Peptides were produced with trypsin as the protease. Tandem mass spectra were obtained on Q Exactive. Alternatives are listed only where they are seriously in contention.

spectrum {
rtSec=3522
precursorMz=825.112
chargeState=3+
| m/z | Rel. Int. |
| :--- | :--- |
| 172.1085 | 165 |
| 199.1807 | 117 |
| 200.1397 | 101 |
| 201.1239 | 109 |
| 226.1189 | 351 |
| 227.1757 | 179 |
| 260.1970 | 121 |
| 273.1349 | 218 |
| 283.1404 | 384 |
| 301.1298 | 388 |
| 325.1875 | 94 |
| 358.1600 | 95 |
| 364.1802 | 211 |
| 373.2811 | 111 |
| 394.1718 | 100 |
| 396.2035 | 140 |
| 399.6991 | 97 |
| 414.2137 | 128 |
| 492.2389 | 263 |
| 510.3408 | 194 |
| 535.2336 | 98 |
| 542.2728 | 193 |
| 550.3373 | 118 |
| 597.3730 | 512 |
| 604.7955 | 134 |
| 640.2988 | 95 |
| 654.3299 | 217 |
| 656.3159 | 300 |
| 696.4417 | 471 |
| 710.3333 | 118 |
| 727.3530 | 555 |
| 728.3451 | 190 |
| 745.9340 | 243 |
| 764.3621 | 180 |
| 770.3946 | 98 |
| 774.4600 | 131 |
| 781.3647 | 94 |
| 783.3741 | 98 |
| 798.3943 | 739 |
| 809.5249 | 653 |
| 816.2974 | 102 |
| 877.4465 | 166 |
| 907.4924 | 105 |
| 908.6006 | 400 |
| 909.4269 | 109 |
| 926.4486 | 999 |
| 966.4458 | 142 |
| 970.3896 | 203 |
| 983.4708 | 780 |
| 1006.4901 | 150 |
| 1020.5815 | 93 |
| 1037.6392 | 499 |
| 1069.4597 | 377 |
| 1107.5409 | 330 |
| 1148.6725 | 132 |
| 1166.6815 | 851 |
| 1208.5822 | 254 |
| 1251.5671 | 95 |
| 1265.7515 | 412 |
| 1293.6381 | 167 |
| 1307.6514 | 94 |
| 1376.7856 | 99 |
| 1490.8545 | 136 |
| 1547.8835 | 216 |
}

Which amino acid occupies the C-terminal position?
Lysine [K].

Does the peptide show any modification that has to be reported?
The answer is no.

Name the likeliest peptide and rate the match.
#1 HYLQNAAQGPQVEEVLVSHLLK (near certain)

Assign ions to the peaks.
- 199.1807: LL-CO internal
- 226.1189: PQ internal
- 227.1757: LL internal
- 260.1970: y(2)
- 273.1349: a(2)
- 283.1404: QGP internal
- 301.1298: b(2)
- 325.1875: PQV internal
- 358.1600: VEE internal
- 364.1802: b(6)++
- 373.2811: y(3)
- 396.2035: b(3)-H2O
- 399.6991: b(7)++
- 414.2137: b(3)
- 492.2389: b(9)++
- 510.3408: y(4)
- 542.2728: b(4)
- 597.3730: y(5)
- 604.7955: b(11)++
- 654.3299: b(12)++
- 656.3159: b(5)
- 696.4417: y(6)
- 710.3333: b(6)-NH3
- 727.3530: b(6)
- 728.3451: b(6) 13C
- 745.9340: y(13)++
- 770.3946: a(7)
- 781.3647: b(7)-NH3
- 783.3741: b(14)++
- 798.3943: b(7)
- 809.5249: y(7)
- 908.6006: y(8)
- 909.4269: b(8)-NH3
- 926.4486: b(8)
- 966.4458: b(9)-NH3
- 983.4708: b(9)
- 1037.6392: y(9)
- 1148.6725: y(10)-H2O
- 1166.6815: y(10)
- 1208.5822: b(11)
- 1265.7515: y(11)
- 1307.6514: b(12)
- 1376.7856: y(12)-NH3
- 1490.8545: y(13)
- 1547.8835: y(14)